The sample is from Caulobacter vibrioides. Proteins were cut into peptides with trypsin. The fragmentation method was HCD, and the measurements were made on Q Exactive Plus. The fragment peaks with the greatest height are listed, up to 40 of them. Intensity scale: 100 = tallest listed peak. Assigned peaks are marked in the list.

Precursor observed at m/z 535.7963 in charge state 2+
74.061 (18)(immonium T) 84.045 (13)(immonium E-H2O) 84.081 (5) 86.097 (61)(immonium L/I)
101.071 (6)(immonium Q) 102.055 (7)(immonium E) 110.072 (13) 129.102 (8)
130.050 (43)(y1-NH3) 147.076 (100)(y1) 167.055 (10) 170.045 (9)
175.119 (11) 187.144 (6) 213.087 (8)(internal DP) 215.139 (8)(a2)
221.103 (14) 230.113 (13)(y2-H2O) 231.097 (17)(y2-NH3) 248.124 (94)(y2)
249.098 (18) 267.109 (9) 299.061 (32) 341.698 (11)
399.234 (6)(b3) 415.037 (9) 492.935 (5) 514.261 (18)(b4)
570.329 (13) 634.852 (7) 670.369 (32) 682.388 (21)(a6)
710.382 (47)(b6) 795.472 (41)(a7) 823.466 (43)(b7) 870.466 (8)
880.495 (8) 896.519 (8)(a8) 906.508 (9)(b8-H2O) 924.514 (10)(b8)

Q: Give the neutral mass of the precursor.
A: 1069.578 Da; that is (m/z − 1.00728) times 2.

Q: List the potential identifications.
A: LERDPVITQ
Chance of being right: 0.99
Other candidates: none

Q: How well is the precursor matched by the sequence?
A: Calc. m/z 535.7957, error +1.2 ppm.